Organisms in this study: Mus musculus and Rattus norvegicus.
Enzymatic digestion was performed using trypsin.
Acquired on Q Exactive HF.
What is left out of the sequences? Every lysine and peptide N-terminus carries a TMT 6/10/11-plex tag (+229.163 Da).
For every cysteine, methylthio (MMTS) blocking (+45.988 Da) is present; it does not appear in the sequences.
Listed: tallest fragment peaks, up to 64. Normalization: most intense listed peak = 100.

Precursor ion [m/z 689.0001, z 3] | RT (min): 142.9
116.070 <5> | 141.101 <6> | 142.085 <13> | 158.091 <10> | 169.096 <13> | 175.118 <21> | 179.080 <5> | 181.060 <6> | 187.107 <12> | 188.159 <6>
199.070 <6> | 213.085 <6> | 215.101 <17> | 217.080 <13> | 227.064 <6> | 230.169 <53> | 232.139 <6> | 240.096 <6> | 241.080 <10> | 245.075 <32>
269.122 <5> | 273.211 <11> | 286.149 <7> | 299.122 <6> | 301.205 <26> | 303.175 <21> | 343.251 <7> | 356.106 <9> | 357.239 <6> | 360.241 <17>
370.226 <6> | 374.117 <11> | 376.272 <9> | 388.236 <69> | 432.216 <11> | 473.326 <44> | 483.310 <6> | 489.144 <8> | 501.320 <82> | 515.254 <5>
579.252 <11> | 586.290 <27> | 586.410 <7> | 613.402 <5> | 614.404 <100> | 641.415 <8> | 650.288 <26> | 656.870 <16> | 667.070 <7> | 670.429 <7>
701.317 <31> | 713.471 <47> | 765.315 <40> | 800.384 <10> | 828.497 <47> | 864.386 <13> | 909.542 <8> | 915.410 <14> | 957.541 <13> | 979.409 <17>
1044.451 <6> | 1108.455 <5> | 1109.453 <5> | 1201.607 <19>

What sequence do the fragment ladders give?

The precursor is at m/z 689.0001, its charge is 3+, and its neutral mass is 2063.978 Da.

y ions: C-terminus first, starting mass water plus a proton (19.018):
y1 175.118: +156.100 = R
y2 303.175: +128.057 = Q
y3 432.216: +129.041 = E
y4 579.252: +147.036 = M(+15.99)
y5 650.288: +71.036 = A
y6 765.315: +115.027 = D
y7 864.386: +99.071 = V
y8 979.409: +115.023 = D
y9 1108.455: +129.046 = E
From the last y ion to the intact peptide (MH+): 956.53 = unidentified residues

b ions in order from the N-terminus, measured from a proton (1.007):
b1 301.205: +300.198 = A with the terminal +229.16
b2 388.236: +87.031 = S
b3 501.320: +113.084 = L/I
b4 614.404: +113.084 = L/I
b5 713.471: +99.067 = V
b6 828.497: +115.026 = D
b7 957.541: +129.044 = E
b9 1201.607: +244.066 = a gap that fits D + E (order open)

Peptide match ASLLVDEEDVDAM[Oxidation]EQR; calc. mass 2063.988 Da. The ladders do not distinguish L from I.

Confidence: 0.99
Ions assigned:
  175.118 y(1)
  303.175 y(2)
  432.216 y(3)
  579.252 y(4)
  650.288 y(5)
  765.315 y(6)
  864.386 y(7)
  979.409 y(8)
  1108.455 y(9)
  301.205 b(1)
  388.236 b(2)
  501.320 b(3)
  614.404 b(4)
  713.471 b(5)
  828.497 b(6)
  957.541 b(7)
  1201.607 b(9)
  158.091 y(1)-NH3
  286.149 y(2)-NH3
  515.254 y(4)-CH4SO
  586.290 y(5)-CH4SO
  701.317 y(6)-CH4SO
  800.384 y(7)-CH4SO
  915.410 y(8)-CH4SO
  1044.451 y(9)-CH4SO
  370.226 b(2)-H2O
  483.310 b(3)-H2O
  273.211 a(1)
  360.241 a(2)
  473.326 a(3)
  586.410 a(4)
  187.107 internal-VD-CO
  215.101 internal-VD
  217.080 internal-DE-CO
  227.064 internal-DE-H2O
  245.075 internal-DE
  356.106 internal-DEE-H2O
  374.117 internal-DEE
  489.144 internal-DEED
  230.169 tag ion
  1109.453 y(9) 13C